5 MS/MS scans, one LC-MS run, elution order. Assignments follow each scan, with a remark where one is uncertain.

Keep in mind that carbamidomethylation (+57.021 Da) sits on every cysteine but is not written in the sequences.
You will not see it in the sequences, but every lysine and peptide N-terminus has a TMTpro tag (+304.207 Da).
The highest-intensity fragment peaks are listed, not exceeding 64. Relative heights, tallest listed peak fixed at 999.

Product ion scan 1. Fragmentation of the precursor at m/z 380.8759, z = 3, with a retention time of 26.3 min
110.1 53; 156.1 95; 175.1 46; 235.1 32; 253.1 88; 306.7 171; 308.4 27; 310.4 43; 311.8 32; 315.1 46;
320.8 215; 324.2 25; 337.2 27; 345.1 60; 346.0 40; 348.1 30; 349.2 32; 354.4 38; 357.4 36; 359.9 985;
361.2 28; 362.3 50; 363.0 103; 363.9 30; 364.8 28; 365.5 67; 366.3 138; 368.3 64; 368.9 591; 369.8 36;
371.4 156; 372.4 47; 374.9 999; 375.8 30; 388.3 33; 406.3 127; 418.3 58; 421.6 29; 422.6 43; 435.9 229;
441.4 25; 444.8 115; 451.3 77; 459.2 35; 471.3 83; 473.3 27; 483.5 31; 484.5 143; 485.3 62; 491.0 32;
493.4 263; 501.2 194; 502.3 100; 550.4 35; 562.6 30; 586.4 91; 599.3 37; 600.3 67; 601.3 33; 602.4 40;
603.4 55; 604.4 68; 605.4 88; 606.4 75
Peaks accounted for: 156.1 = y1, 253.1 = y2, 501.2 = y4, 406.3 = b1, 320.8 = b3²⁺, 371.4 = b4²⁺, 444.8 = b5²⁺, 493.4 = b6²⁺, 435.9 = b5-H2O²⁺, 484.5 = b6-H2O²⁺, 374.9 = parent-H2O³⁺, 110.1 = immonium H
Peptide: TPHTFPH
Certainty: very likely
Organism: Homo sapiens; Residues whose order the peaks leave open: P2-H3

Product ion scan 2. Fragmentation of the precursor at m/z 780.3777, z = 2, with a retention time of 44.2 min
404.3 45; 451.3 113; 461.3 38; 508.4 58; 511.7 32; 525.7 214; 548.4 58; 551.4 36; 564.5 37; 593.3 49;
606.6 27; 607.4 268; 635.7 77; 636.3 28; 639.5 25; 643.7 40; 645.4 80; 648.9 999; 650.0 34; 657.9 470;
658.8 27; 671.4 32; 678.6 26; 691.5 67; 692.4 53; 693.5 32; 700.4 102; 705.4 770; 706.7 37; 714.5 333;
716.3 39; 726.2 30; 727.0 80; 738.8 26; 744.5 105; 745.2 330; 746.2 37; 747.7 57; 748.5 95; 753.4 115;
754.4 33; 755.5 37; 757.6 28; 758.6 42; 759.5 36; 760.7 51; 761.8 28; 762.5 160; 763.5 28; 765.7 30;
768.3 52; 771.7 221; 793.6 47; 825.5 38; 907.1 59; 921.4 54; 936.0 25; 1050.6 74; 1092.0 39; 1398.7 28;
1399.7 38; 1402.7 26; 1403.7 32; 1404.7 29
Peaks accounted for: 404.3 = b1, 727.0 = b3, 921.4 = b5, 1050.6 = b6, 525.7 = b6²⁺, 607.4 = b7²⁺, 657.9 = b8²⁺, 714.5 = b9²⁺, 648.9 = b8-H2O²⁺, 705.4 = b9-H2O²⁺, 1399.7 = a9, 771.7 = parent-H2O²⁺
Peptide: VYCGHEYTIN
Certainty: near certain
Organism: Homo sapiens; Residues whose order the peaks leave open: Y2-C3, G4-H5

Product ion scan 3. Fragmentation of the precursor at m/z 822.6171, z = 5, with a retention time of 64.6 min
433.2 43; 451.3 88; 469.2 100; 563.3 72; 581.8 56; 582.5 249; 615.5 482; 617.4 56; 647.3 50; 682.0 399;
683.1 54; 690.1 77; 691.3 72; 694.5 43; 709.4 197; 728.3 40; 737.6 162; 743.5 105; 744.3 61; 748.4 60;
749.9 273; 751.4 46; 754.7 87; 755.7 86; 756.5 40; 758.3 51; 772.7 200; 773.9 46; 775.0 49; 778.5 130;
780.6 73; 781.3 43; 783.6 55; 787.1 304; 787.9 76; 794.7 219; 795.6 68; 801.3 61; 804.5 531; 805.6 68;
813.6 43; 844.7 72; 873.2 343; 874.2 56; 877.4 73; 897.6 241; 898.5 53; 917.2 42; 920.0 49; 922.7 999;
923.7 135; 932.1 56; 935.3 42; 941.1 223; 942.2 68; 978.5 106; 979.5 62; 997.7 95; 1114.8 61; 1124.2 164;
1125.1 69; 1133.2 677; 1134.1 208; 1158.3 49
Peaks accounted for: 433.2 = y3, 647.3 = y5, 748.4 = y6, 877.4 = y7, 978.5 = y8, 897.6 = y16²⁺, 941.1 = y17²⁺, 997.7 = y18²⁺, 1133.2 = y21²⁺, 469.2 = b3²⁺, 682.0 = b8²⁺, 873.2 = b12²⁺, 922.7 = b13²⁺, 1114.8 = b17²⁺, 1158.3 = b18²⁺, 1124.2 = y21-H2O²⁺, 979.5 = y8 M+1
Peptide: EAKPGAAEPEVGVPSSLSPSSPSSSWTETDVEER isolated at M+1
Certainty: near certain
Organism: Homo sapiens; Residues whose order the peaks leave open: E1-K3, P4-E8, P9-G12, P14-S16, P19-W26, D30-V31, E32-R34

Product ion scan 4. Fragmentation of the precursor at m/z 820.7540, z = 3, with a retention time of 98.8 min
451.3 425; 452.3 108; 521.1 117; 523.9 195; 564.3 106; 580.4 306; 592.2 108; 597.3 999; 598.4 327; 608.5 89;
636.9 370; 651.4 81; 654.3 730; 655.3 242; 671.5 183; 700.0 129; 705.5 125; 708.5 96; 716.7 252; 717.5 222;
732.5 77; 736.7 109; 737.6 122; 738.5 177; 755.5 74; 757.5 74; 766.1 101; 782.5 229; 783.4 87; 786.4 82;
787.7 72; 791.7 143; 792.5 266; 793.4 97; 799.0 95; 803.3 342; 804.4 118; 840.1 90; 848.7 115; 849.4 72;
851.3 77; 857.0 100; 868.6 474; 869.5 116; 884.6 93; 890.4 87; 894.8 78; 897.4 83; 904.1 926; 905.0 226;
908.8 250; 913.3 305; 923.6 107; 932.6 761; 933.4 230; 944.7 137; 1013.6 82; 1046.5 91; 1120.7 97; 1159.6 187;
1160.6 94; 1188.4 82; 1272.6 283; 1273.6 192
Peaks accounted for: 597.3 = y5, 654.3 = y6, 897.4 = y9, 1188.4 = y11, 651.4 = y12²⁺, 1046.5 = b7, 1159.6 = b8, 1272.6 = b9, 636.9 = b9²⁺, 840.1 = b12²⁺, 868.6 = b13²⁺, 904.1 = b14²⁺, 932.6 = b15²⁺, 894.8 = b14-H2O²⁺, 923.6 = b15-H2O²⁺, 782.5 = y8 or b11²⁺, 598.4 = y5 M+1, 655.3 = y6 M+1, 1160.6 = b8 M+1, 1273.6 = b9 M+1
Peptide: ALEVEEALLCMDGAGPPDLR
Certainty: very likely
Organism: Homo sapiens; Residues whose order the peaks leave open: A1-A7, C10-M11, P16-R20

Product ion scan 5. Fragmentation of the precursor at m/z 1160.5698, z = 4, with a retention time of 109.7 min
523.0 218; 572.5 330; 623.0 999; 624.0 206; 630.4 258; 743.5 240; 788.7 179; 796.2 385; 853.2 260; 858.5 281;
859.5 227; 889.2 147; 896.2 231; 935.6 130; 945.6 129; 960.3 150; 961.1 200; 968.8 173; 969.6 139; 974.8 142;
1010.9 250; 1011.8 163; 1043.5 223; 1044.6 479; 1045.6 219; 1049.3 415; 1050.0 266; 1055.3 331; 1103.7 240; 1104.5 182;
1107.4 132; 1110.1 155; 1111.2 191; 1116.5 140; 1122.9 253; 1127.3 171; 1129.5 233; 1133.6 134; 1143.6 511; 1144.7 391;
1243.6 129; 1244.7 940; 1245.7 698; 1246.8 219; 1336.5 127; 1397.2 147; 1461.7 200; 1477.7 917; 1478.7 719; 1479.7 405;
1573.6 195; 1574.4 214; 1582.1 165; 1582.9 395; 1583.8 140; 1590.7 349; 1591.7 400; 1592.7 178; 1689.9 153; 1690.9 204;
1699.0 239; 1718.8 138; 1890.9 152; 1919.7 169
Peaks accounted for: 1477.7 = y14, 1590.7 = y15, 1718.8 = y16, 630.4 = b3, 743.5 = b4, 858.5 = b5, 1044.6 = b7, 1143.6 = b8, 572.5 = b8²⁺, 1244.7 = b9, 623.0 = b9²⁺, 1690.9 = b13, 1582.1 = b26²⁺, 1045.6 = b7 M+1, 1144.7 = b8 M+1, 1245.7 = b9 M+1, 1478.7 = y14 M+1, 1591.7 = y15 M+1
Peptide: VLLLDGEVTPYAN[Deamidated]TNN[Deamidated]NAVDCNQVQLPQSDSSLQSLETSV
Certainty: long shot
Lower-ranked matches: VLLLDGEVTPYAN[Deamidated]TN[Deamidated]NNAVDCNQVQLPQSDSSLQSLETSV (long shot); VLLLDGEVTPYANTN[Deamidated]N[Deamidated]NAVDCNQVQLPQSDSSLQSLETSV (long shot); VLLLDGEVTPYAN[Deamidated]TNNN[Deamidated]AVDCNQVQLPQSDSSLQSLETSV (long shot)
The site of the modification is ambiguous.

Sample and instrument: In terms of species, the sample is from Homo sapiens. Sample details: material: retina (macular punch inferior to fovea); mixed in multiplex: post-mortem interval 12 h and 18 h, 7 donors; fraction: high pH fraction 21% acetonitrile. Digested with trypsin. Acquired on Orbitrap Eclipse with CID. Fragment m/z values are accurate only to about 0.5.